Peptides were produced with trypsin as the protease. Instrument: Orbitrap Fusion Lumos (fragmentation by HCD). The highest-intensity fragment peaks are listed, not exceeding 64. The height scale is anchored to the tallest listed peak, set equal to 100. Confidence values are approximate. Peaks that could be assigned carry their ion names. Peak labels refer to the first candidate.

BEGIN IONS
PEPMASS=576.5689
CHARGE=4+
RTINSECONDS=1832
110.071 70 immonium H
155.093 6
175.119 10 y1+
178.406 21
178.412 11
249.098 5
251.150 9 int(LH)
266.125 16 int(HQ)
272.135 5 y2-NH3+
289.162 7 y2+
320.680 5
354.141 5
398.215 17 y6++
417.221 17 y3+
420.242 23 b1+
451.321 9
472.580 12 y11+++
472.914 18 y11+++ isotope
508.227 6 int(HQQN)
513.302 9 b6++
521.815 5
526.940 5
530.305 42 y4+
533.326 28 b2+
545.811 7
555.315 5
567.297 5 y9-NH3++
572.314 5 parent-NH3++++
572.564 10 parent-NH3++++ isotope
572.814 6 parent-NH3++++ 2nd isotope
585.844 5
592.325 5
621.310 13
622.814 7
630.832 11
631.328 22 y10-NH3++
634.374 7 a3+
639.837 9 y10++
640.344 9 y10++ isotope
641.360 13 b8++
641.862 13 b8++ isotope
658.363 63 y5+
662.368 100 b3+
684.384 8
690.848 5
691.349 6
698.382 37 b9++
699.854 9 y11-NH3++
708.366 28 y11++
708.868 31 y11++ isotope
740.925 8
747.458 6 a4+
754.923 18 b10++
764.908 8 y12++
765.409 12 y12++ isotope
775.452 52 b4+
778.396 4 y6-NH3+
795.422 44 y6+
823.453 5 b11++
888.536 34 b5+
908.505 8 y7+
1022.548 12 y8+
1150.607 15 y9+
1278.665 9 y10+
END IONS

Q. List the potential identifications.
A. (tmtpro)-DLEILHQQNIHQLQNR 0.99